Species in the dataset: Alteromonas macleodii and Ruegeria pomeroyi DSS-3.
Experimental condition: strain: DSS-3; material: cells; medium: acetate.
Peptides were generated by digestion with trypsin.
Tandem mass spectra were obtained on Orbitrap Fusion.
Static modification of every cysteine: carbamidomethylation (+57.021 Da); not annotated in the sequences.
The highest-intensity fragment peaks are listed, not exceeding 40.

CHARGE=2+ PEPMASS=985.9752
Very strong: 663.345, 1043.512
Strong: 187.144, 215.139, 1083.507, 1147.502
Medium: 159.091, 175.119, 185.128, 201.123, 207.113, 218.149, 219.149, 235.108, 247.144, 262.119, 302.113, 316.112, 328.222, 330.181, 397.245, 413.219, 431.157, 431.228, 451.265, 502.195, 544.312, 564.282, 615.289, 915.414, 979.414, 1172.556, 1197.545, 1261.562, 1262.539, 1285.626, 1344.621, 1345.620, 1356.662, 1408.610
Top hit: WDEAIALEPPADPDLYR, 99%
PTMs: none | Monoisotopic mass: 1969.9422 Da | Error: -3.2 ppm | Explained intensity: 40% | Protein's organism: Ruegeria pomeroyi | Observed mass: 1969.936 Da | Order not fixed by the main ion series: W1-D2, I5-L7, P9-D12, P13-D14, L15-Y16
Assignments: immonium W at 159.091, y1 at 175.119, int. AI at 185.128, b2 at 302.113, int. DEA at 316.112, b3 at 431.157, y3 at 451.265, b4 at 502.195, y5 at 663.345, y9 at 1043.512, y10 at 1172.556